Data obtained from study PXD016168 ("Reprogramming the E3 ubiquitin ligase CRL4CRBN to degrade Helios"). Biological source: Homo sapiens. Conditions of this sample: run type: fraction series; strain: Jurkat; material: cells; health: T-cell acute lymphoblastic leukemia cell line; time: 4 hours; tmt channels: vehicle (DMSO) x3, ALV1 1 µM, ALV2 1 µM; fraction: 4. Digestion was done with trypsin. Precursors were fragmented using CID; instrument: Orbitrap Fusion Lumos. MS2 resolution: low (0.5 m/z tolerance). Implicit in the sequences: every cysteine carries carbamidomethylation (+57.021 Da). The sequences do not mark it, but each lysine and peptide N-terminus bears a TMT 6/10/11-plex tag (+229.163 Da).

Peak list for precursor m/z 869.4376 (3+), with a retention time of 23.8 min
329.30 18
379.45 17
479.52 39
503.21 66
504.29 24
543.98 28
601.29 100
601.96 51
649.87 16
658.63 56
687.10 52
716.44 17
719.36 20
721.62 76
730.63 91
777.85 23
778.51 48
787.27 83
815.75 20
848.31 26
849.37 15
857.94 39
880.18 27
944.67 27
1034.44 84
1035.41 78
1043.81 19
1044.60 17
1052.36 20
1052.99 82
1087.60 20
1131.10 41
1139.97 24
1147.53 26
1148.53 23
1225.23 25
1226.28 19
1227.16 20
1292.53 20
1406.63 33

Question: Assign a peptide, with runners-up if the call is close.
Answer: KAVAEEDNGSIGEETDSSPGR
Confidence in the match: confident

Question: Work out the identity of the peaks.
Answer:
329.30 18 y3+
379.45 17 b3++
479.52 39 b5++
503.21 66 y5+
504.29 24 y5+ M+1
543.98 28 b6++
601.29 100 b7++ or y6-NH3+
601.96 51 unknown
649.87 16 unknown
658.63 56 b8++ or b2+
687.10 52 b9++
716.44 17 unknown
719.36 20 y7+
721.62 76 b10-H2O++
730.63 91 b10++
777.85 23 b11-H2O++
778.51 48 unknown
787.27 83 b11++
815.75 20 b12++
848.31 26 y8+
849.37 15 y8+ M+1
857.94 39 unknown
880.18 27 b13++
944.67 27 b14++
1034.44 84 y10+
1035.41 78 unknown
1043.81 19 unknown
1044.60 17 unknown
1052.36 20 unknown
1052.99 82 b16++
1087.60 20 unknown
1131.10 41 unknown
1139.97 24 b18++
1147.53 26 y11+
1148.53 23 y11+ M+1
1225.23 25 unknown
1226.28 19 unknown
1227.16 20 unknown
1292.53 20 unknown
1406.63 33 unknown